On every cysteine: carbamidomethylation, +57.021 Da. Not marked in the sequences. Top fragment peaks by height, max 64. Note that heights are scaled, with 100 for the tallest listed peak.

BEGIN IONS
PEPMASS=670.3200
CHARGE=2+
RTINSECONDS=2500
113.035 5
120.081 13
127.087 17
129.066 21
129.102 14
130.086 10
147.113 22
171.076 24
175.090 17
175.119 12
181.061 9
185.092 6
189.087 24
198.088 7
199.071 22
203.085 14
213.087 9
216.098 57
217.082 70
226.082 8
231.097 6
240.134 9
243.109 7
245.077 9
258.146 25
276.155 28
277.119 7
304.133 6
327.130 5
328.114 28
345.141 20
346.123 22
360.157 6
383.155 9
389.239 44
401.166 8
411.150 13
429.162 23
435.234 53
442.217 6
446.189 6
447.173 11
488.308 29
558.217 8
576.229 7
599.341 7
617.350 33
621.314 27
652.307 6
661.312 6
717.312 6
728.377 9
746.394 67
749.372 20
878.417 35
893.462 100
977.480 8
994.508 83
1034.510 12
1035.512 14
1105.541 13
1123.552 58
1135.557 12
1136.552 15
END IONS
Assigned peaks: 147.113 (y1 +K), 276.155 (y2 +E), 389.239 (y3 +I), 488.308 (y4 +V), 617.350 (y5 +E), 746.394 (y6 +E), 893.462 (y7 +F), 994.508 (y8 +T), 1123.552 (y9 +E), 216.098 (b2 +TN), 345.141 (b3 +E), 446.189 (b4 +T), 129.102 (y1-H2O), 130.086 (y1-NH3), 258.146 (y2-H2O), 599.341 (y5-H2O), 728.377 (y6-H2O), 977.480 (y8-NH3), 1105.541 (y9-H2O), 198.088 (b2-H2O), 199.071 (b2-NH3), 327.130 (b3-H2O), 328.114 (b3-NH3), 429.162 (b4-NH3), 576.229 (b5-NH3), 661.312 (precursor-NH3++), 213.087 (int ET-H2O), 231.097 (int ET), 277.119 (int FE), 120.081 (Imm-F)
Ranking:
1) TNETFEEVIEK with an M+1 precursor (50%)
2) TN[+0.9840]ETFEEVIEK (40%)
Deamidation and a 13C precursor both add about 1 Da.
From protein: Dynein axonemal intermediate chain 7 (DNAI7, Q6TDU7) | Location: 124-134 | Measured neutral mass: 1338.625 Da (M+1 peak)

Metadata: The sample derives from Homo sapiens. Enzyme used for proteolysis: trypsin. How were the ions fragmented? By HCD.